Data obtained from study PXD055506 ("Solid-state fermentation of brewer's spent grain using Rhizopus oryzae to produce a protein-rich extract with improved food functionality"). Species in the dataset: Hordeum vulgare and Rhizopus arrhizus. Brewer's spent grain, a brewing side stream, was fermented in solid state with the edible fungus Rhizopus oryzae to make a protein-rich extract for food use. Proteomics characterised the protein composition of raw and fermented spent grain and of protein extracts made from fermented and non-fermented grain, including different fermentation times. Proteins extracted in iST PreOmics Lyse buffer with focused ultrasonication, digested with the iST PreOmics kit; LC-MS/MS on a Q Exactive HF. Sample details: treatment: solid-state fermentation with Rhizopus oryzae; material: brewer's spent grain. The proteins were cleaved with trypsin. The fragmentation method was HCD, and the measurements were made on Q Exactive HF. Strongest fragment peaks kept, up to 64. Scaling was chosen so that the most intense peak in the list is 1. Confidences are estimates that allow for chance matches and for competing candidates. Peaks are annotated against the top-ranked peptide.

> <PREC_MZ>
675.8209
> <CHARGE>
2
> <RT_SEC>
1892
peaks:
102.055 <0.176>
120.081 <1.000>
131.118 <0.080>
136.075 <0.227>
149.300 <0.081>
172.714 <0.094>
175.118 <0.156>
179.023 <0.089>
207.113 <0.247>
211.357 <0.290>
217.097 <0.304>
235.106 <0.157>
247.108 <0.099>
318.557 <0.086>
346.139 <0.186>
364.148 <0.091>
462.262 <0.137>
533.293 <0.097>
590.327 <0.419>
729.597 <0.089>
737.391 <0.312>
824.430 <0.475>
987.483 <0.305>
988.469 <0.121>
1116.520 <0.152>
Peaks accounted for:
175.118 → y1
462.262 → y4
533.293 → y5
590.327 → y6
737.391 → y7
824.430 → y8
987.483 → y9
1116.520 → y10
235.106 → b2
364.148 → b3
217.097 → b2-H2O
346.139 → b3-H2O
207.113 → a2
102.055 → Imm-E
120.081 → Imm-F
136.075 → Imm-Y
Candidate sequences:
* FSEYSFGATVSR (near certain, 99%)
Precursor error: +1.5 ppm
Matched intensity: 81%
Backbone bonds with an ion: 8 of 11
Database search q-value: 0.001
Measured neutral mass: 1349.627 Da
Stretches of unproven order: F1-S2, T9-S11